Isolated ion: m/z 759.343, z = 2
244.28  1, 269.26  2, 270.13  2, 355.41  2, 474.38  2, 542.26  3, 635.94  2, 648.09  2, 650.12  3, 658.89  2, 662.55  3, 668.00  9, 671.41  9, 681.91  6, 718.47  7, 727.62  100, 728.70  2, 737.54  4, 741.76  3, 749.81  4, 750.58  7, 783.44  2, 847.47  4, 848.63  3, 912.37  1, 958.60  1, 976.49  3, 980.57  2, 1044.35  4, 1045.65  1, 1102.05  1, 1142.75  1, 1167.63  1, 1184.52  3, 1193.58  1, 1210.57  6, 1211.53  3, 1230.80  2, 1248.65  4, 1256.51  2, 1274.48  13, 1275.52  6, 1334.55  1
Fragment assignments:
244.28 → y2
474.38 → y4
847.47 → y7
976.49 → y8
681.91 → y11++
542.26 → b4
671.41 → b5
1044.35 → b8
1274.48 → b10
848.63 → y7 iso1
1275.52 → b10 iso1
Hits:
* (+26)-ERTEEPM(ox)ETEPK: good
Modified residues: an acetaldehyde adduct on the N-terminus and oxidation on M7
Monoisotopic mass: 1516.6715 Da
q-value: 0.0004
Protein match: Chromodomain-helicase-DNA-binding protein 4 (CHD4, Q14839)
Neutral mass: 1516.671 Da

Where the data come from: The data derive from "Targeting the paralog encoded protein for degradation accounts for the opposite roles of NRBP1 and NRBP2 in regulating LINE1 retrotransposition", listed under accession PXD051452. Taxonomy: Homo sapiens. Sample conditions: strain: MCF-7; material: cells; extract: immunoprecipitate, in-gel trypsin digest. Enzyme used for proteolysis: trypsin. Fragments were measured at unit resolution, so match them within 0.5 m/z.